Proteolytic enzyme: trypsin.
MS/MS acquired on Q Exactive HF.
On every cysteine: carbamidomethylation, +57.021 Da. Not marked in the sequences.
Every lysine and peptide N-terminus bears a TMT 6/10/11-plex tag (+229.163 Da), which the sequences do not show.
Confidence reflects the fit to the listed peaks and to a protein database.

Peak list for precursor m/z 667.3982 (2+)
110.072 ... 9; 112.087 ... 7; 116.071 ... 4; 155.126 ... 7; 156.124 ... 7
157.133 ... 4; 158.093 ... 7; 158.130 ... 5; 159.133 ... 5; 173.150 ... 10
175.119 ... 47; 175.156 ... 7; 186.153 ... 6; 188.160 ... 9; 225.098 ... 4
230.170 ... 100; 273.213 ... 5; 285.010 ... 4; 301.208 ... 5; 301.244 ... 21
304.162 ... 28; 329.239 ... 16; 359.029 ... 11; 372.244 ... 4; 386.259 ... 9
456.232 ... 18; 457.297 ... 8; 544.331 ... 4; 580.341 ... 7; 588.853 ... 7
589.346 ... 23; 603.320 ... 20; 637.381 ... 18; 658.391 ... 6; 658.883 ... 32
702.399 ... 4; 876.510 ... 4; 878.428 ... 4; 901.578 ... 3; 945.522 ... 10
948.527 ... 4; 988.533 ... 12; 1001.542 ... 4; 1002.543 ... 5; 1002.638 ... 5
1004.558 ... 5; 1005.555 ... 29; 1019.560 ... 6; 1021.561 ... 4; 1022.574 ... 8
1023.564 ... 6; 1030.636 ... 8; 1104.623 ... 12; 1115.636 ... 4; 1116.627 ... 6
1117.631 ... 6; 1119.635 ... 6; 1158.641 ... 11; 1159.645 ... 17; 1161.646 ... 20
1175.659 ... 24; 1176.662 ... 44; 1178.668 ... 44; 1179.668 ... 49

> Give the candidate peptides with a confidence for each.
* VGASKEER [99%]

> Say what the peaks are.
{"y1": 175.119, "y2": 304.162, "y6": 948.527, "y7": 1005.555, "b1": 329.239, "b2": 386.259, "b3": 457.297, "b4": 544.331, "b6": 1030.636, "b7^2": 580.341, "y1-17": 158.093, "y7-17": 988.533, "a1": 301.244, "a6": 1002.638, "prec-18^2": 658.391, "prec-17^2": 658.883, "imm R-17": 112.087, "intact tag": 230.170}